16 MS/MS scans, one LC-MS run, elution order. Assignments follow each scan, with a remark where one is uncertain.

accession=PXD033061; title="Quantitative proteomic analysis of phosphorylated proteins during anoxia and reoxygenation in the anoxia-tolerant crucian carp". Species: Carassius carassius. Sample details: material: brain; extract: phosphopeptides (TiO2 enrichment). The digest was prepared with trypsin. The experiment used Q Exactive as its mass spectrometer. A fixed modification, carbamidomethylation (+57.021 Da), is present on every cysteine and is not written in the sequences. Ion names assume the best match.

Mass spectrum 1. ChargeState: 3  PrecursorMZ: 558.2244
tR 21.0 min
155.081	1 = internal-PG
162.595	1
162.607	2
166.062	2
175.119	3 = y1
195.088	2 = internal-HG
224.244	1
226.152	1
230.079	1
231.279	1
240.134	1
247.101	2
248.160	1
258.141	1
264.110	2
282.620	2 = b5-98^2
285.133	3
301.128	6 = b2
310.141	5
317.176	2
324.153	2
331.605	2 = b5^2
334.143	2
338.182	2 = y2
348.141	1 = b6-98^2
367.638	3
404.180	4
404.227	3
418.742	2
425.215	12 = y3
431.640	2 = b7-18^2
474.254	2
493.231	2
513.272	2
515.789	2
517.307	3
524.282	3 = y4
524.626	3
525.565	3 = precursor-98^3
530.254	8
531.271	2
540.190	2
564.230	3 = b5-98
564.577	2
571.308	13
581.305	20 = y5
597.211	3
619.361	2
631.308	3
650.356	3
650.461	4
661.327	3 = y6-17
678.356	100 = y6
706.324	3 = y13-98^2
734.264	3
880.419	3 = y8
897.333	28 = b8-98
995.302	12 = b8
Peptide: YHGHS(ph)MSDPGVSYR, probability 99%
Calculated monoisotopic mass: 1671.6501 Da
Backbone bonds with an ion: 9 of 13
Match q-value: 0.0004
Neutral mass: 1671.651 Da
Residues whose order the peaks leave open: Y1-H2, G3-S5, S7-D8

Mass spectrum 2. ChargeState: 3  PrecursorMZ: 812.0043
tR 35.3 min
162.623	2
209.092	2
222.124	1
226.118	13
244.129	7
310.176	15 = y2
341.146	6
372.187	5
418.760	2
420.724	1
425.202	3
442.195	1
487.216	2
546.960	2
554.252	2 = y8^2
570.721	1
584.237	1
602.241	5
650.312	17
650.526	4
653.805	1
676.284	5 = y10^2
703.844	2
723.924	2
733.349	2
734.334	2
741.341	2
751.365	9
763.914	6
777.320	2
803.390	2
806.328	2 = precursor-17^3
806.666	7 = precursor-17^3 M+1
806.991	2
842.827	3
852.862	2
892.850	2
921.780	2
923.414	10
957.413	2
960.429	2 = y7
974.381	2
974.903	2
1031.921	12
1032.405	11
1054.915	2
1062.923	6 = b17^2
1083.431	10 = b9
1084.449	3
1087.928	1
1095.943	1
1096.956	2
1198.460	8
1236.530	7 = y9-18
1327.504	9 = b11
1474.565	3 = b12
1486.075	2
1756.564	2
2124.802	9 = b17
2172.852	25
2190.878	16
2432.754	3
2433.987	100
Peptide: RNGHNEMDEPM(ox)FT(ph)QPLMYK, probability 55%
Neutral mass: 2432.991 Da

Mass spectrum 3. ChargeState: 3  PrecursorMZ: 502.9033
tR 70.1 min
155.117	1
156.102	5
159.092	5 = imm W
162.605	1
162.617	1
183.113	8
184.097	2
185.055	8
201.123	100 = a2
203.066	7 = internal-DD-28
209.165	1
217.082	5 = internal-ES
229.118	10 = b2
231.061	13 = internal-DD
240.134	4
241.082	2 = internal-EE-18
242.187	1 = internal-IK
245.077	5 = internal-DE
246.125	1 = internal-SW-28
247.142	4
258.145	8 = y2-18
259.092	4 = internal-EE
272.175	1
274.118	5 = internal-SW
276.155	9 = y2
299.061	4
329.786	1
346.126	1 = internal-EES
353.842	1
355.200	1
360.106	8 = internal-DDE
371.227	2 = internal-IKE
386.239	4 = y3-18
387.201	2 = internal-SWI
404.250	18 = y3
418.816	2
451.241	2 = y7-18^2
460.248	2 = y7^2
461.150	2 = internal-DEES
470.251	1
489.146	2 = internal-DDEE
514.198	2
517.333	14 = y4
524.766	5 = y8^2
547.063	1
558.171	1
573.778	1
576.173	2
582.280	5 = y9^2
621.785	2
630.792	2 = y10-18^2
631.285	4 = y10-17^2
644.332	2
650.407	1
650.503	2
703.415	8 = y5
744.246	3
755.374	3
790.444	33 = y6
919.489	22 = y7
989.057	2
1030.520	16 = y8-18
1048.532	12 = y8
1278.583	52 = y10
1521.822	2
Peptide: DLDDEESWIKEK, probability 99%
Calculated monoisotopic mass: 1505.6886 Da
Backbone bonds with an ion: 9 of 11
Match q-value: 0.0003
Neutral mass: 1505.688 Da
Residues whose order the peaks leave open: D1-L2, E11-K12

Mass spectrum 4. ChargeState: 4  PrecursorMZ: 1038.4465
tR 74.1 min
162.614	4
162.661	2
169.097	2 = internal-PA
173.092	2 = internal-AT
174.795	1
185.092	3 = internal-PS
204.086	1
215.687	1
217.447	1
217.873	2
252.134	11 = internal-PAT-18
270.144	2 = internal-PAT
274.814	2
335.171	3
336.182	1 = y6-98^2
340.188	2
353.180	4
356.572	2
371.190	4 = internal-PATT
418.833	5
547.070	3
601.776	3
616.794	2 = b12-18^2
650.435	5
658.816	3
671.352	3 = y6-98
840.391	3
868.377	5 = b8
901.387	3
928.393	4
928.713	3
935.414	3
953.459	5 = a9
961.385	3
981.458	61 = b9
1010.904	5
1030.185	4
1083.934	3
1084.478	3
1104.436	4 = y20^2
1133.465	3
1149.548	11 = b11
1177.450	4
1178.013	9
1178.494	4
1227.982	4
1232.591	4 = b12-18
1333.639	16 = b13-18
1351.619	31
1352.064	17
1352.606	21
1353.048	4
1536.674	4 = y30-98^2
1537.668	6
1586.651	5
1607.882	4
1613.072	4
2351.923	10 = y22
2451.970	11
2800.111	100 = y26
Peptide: SRGEYSSTLPATTPSYTSGTSPTSVSSMEDDSDSS(ph)PSRR, probability 35%; alternatively SRGEYSSTLPATTPSYTSGTSPTSVSSMEDDSDS(ph)SPSRR, probability 10%; alternatively SRGEYSSTLPATTPSYTSGTSPTSVSSMEDDSDSSPS(ph)RR, probability 5%
Too few site-determining ions to place the modification firmly.
Neutral mass: 4149.757 Da

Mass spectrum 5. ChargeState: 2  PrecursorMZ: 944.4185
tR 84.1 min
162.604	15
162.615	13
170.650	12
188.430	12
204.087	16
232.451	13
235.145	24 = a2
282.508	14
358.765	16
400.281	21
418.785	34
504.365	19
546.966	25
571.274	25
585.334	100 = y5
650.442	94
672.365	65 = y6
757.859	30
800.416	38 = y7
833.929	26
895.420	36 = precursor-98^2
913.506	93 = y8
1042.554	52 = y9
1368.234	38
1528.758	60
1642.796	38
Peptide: VYSES(ph)AEELQSPEALR, probability 70%; alternatively VYS(ph)ESAEELQSPEALR, probability 20%
Too few site-determining ions to place the modification firmly.
Neutral mass: 1886.822 Da

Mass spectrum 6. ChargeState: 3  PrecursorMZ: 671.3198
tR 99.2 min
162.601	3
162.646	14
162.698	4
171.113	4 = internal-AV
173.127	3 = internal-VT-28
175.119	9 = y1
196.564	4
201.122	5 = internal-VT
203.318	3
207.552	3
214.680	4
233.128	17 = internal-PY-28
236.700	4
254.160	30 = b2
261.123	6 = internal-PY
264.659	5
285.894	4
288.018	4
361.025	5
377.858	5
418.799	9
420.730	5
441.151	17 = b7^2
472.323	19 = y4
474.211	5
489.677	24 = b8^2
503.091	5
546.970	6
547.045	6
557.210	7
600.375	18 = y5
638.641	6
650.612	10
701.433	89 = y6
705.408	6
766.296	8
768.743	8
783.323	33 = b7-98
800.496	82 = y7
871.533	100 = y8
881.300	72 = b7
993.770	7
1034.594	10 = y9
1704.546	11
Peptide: RPS(ph)ANCDPYAVTQALIR, probability 99%
Calculated monoisotopic mass: 2010.9347 Da
Backbone bonds with an ion: 9 of 16
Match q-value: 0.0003
Neutral mass: 2010.938 Da
Residues whose order the peaks leave open: R1-P2, S3-D7, A14-I16

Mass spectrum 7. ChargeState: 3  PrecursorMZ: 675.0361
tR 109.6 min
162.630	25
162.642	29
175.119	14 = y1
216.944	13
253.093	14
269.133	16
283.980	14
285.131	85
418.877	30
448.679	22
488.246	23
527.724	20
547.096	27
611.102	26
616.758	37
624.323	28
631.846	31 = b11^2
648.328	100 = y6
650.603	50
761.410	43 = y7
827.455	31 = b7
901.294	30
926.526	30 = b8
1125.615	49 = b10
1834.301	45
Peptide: DTRLVLEVAQHLGESTVR, probability 90%
Calculated monoisotopic mass: 2022.0858 Da
Backbone bonds with an ion: 6 of 17
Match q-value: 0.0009
Neutral mass: 2022.086 Da
Residues whose order the peaks leave open: D1-E7, A9-Q10, G13-V17

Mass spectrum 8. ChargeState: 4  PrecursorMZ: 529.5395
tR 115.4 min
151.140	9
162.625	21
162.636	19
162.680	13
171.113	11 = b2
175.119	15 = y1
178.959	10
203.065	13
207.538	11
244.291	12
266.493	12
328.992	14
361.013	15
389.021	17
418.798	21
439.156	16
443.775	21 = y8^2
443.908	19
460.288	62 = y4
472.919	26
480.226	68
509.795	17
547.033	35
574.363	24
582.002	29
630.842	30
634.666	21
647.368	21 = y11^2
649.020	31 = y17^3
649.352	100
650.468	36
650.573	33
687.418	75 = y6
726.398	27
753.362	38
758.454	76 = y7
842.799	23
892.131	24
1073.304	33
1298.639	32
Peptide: GISDLAQHYLMKANITAIR, probability 90%
Calculated monoisotopic mass: 2114.1306 Da
Backbone bonds with an ion: 7 of 18
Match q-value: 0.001
Neutral mass: 2114.129 Da
Residues whose order the peaks leave open: G1-I2, S3-H8, Y9-M11, N14-I15, T16-I18

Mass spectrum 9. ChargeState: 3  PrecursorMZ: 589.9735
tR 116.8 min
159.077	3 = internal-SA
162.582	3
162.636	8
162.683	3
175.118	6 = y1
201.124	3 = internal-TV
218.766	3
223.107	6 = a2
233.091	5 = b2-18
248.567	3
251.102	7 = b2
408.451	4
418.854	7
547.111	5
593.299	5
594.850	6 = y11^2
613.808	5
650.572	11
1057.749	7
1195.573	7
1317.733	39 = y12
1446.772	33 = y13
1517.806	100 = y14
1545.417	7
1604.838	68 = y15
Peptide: YSAEEVAMATVTALRR, probability 90%
Calculated monoisotopic mass: 1766.8985 Da
Backbone bonds with an ion: 6 of 15
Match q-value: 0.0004
Neutral mass: 1766.899 Da
Residues whose order the peaks leave open: V6-R15

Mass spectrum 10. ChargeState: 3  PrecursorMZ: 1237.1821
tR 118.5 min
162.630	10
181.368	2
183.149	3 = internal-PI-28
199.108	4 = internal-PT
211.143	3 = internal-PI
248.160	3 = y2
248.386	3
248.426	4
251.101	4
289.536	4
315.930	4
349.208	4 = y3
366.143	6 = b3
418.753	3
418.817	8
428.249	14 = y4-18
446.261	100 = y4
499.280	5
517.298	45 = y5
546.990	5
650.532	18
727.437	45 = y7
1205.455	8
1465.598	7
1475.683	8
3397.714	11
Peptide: YMAENPTAGLTQEEDEEEVDYDS(ph)DGNPIAPTTK, probability 50%
Neutral mass: 3708.524 Da

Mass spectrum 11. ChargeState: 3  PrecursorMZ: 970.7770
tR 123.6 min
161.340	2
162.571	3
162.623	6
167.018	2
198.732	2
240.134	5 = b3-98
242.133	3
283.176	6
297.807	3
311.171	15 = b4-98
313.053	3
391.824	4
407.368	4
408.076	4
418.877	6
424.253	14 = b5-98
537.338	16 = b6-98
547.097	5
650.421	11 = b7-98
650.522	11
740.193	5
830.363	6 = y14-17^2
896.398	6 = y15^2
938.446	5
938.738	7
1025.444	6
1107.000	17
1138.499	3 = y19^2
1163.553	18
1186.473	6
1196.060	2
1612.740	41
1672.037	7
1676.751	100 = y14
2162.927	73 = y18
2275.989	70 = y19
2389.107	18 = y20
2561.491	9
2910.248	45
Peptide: GIS(ph)ALLLNQEDPEGQM(ox)TVEEEEARR, probability 90%
Calculated monoisotopic mass: 2909.3114 Da
Backbone bonds with an ion: 5 of 24
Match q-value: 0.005
Neutral mass: 2909.309 Da
Residues whose order the peaks leave open: G1-L5, N8-E10, P12-R25

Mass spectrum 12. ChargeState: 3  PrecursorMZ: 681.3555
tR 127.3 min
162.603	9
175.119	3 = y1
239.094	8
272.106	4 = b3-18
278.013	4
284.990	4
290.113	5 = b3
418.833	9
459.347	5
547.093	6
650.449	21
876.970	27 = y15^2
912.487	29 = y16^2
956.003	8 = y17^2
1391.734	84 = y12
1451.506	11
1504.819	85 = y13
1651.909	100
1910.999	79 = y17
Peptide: MSATFIGNSTAIQELFRR, probability 90%
Calculated monoisotopic mass: 2041.0415 Da
Backbone bonds with an ion: 6 of 17
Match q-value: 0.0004
Neutral mass: 2041.045 Da
Residues whose order the peaks leave open: T4-F5, G7-R17

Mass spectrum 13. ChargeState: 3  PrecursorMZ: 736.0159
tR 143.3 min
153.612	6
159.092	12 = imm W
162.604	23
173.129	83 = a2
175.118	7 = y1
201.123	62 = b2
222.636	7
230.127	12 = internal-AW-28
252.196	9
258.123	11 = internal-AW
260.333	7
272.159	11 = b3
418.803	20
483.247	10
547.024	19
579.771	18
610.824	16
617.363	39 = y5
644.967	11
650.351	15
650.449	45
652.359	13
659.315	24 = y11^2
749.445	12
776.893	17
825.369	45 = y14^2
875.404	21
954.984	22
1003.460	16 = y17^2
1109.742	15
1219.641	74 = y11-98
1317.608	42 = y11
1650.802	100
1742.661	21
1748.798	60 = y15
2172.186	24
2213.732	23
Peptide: TVAWVSNMPHLS(ph)ADIESLR, probability 90%
Calculated monoisotopic mass: 2205.0290 Da
Backbone bonds with an ion: 7 of 18
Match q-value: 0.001
Neutral mass: 2205.026 Da
Residues whose order the peaks leave open: T1-V2, S6-M8, P9-D14, I15-L18

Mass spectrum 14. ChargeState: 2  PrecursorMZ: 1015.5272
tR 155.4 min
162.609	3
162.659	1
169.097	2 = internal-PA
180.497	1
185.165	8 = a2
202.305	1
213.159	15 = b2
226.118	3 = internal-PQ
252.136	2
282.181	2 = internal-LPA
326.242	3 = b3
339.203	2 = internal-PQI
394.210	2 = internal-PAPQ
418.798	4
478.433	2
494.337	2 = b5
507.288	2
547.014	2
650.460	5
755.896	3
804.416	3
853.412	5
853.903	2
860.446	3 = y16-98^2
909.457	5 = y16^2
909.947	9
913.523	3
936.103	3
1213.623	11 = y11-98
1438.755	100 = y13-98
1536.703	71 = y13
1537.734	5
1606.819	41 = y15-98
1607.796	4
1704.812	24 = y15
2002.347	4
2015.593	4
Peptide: LVLPAPQIS(ph)DAELEEVVK, probability 60%
Neutral mass: 2029.040 Da

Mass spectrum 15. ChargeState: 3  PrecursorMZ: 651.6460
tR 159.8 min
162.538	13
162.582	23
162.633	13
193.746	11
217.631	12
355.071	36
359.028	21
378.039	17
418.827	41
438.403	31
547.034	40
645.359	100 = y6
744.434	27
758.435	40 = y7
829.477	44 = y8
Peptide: VLNTGS(ph)DVEEALADALQK, probability 35%; alternatively VLNT(ph)GSDVEEALADALQK, probability 20%
Too few site-determining ions to place the modification firmly.
Neutral mass: 1951.916 Da

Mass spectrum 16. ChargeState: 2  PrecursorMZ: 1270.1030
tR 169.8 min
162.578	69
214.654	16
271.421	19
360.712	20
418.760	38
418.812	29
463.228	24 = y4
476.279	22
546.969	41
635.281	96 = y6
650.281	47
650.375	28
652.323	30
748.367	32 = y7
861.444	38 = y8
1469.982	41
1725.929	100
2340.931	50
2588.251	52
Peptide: VLNTGS(ph)DVEEALADALLLGDMQGK, probability 35%; alternatively VLNT(ph)GSDVEEALADALLLGDMQGK, probability 25%
Too few site-determining ions to place the modification firmly.
Neutral mass: 2538.191 Da